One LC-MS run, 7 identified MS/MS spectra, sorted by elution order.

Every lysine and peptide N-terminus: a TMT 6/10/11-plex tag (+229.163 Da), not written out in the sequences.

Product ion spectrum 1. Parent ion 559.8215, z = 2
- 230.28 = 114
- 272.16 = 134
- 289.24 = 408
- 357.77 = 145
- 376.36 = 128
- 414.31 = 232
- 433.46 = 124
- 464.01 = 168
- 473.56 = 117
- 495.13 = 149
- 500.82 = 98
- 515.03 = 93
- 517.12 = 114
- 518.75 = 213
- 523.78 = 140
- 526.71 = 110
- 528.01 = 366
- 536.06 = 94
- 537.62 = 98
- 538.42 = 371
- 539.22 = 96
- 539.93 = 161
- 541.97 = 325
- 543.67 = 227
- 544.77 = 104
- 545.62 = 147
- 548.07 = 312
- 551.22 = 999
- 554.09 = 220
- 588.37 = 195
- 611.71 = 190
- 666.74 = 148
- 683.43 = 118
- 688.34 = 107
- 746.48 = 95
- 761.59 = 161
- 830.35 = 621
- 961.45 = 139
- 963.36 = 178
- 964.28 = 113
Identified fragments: 272.16 y2-NH3; 289.24 y2; 414.31 b2; 551.22 prec-H2O^2; 588.37 b4; 683.43 b5-H2O; 688.34 y6-NH3; 830.35 b6
Candidate peptides: {"ALSSLENR": "90%"}
Modifications: only the fixed ones
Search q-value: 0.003
Observed mass: 1117.628 Da

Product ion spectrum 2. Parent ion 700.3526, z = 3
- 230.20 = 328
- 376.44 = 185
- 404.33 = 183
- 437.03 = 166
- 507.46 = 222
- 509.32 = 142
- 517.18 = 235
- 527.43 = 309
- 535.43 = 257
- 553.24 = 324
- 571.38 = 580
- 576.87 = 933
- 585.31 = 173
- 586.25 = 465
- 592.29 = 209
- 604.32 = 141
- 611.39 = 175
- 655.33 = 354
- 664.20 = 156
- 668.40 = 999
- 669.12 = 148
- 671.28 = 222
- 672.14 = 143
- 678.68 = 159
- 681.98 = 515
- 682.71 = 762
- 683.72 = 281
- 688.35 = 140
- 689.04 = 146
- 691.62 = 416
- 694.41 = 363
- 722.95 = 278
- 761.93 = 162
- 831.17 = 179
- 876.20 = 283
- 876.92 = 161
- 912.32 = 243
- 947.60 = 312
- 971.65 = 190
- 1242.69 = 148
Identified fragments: 576.87 b8^2; 586.25 b3; 669.12 b10^2; 671.28 a4; 688.35 y5-NH3; 689.04 b11-H2O^2; 694.41 prec-H2O^3; 831.17 b13^2; 876.20 y7; 912.32 b14^2; 947.60 y8
Candidate peptides: {"NQNLPENIANGEHYTR": "90%"}
Modifications: only the fixed ones
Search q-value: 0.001
Observed mass: 2098.036 Da

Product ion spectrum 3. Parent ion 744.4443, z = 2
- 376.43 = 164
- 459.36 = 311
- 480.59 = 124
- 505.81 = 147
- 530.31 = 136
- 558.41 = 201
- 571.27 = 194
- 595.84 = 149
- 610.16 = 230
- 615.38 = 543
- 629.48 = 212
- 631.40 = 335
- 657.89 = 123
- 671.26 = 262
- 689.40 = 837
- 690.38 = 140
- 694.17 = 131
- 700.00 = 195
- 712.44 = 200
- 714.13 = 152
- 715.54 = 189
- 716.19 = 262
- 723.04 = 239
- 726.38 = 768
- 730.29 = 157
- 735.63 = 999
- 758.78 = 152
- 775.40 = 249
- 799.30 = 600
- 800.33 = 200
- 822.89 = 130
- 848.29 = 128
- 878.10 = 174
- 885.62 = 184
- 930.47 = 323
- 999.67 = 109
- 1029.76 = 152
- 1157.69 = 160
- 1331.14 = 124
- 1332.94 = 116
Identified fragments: 376.43 y1; 459.36 b2; 530.31 a3; 558.41 b3; 671.26 b4 or y4-H2O; 689.40 y4; 690.38 y4 isotope; 735.63 prec-H2O^2; 799.30 b5; 800.33 b5 isotope; 930.47 y6; 1029.76 y7; 1157.69 y8
Candidate peptides: {"TQVLQPSEK": "99%"}
Modifications: only the fixed ones
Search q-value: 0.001
Observed mass: 1486.874 Da

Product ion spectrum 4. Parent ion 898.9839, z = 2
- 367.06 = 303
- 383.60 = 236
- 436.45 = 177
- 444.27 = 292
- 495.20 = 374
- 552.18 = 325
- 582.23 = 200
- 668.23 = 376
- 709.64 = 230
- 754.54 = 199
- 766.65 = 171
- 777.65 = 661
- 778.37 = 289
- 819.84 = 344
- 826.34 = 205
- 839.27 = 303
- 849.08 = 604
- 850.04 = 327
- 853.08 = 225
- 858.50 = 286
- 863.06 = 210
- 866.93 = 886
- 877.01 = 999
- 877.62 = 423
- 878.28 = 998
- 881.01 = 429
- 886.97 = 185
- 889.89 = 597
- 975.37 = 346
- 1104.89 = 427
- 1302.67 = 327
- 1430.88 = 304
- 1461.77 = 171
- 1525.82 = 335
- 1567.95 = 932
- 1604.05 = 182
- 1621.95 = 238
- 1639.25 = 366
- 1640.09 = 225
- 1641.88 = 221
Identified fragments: 367.06 b1; 444.27 y4; 495.20 b2; 552.18 b3; 754.54 b12-H2O^2; 777.65 y7; 889.89 prec-H2O^2; 1302.67 y12; 1430.88 y13; 1525.82 b12
Candidate peptides: {"HQGQNLLTMTTAPR": "90%"}
Modifications: only the fixed ones
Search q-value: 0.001
Observed mass: 1795.953 Da

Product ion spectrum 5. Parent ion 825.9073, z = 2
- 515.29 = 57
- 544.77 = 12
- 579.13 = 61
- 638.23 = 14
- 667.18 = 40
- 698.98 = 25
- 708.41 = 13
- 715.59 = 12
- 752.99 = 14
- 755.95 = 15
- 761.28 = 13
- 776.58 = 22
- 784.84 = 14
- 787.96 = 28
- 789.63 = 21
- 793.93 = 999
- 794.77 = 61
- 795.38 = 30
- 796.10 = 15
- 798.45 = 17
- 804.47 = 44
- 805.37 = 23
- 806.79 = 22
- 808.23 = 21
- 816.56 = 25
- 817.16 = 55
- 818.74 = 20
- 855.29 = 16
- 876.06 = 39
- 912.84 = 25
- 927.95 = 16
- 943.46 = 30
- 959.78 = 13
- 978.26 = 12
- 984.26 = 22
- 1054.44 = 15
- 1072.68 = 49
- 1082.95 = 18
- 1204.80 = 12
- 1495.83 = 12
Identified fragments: 579.13 b3; 667.18 y4; 855.29 b5; 943.46 y6; 984.26 b6
Candidate peptides: {"M[Oxidation]SDEFEGSFK": "90%"}
Modifications: oxidation on M1
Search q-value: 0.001
Observed mass: 1649.800 Da

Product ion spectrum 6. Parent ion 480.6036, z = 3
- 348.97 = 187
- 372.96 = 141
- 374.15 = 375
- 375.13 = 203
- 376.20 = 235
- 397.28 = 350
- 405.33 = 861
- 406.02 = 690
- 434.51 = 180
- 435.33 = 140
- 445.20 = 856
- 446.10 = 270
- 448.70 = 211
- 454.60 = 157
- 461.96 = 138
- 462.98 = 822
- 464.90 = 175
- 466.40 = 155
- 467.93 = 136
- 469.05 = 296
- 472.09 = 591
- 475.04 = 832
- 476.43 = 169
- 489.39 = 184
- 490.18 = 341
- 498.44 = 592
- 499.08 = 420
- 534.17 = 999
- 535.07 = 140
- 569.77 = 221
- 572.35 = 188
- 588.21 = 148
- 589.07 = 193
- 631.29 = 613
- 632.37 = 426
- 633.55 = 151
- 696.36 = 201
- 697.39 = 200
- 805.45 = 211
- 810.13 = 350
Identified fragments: 348.97 b5^2; 372.96 y6^2; 374.15 y3; 405.33 b6^2; 445.20 y4; 446.10 y4 isotope; 489.39 b7-H2O^2; 498.44 b7^2; 534.17 b8^2; 631.29 y5; 696.36 b5
Candidate peptides: {"SAPPNLWAAQR": "90%"}
Modifications: only the fixed ones
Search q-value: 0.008
Observed mass: 1438.789 Da

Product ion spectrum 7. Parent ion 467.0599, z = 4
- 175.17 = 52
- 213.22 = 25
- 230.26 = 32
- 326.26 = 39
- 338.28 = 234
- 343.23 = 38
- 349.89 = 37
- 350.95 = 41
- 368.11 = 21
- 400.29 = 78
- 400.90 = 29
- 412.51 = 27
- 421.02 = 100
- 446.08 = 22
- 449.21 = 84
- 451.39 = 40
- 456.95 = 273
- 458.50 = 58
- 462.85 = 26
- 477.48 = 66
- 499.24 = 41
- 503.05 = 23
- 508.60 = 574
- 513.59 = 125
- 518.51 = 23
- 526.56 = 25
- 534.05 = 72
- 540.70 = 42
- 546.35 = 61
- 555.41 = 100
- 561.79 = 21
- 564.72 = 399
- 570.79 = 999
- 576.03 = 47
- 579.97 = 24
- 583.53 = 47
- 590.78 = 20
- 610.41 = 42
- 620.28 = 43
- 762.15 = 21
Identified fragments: 175.17 y1; 343.23 y3; 421.02 b5^2; 456.95 y6^2; 477.48 b6^2; 499.24 b2; 508.60 b9^3; 513.59 y7^2; 534.05 b7^2; 564.72 b11^3; 570.79 y8^2; 583.53 b8^2; 610.41 b3-NH3; 762.15 b9^2
Candidate peptides: {"RLQVNILVKPAR": "99%"}
Modifications: only the fixed ones
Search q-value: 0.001
Observed mass: 1864.210 Da

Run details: Source organism: Mus musculus. Adipose tissue lysed in SDS buffer, reduced, alkylated, methanol/chloroform precipitated, Lys-C/trypsin digested, C18 cleanup, TMTpro labelled and pooled, basic pH reversed-phase fractionation, LC-MS on Orbitrap Fusion Lumos. Proteins were cut into peptides with trypsin. Data were collected with CID fragmentation on Orbitrap Fusion Lumos. Low-resolution MS/MS; allow 0.5 m/z on fragment masses.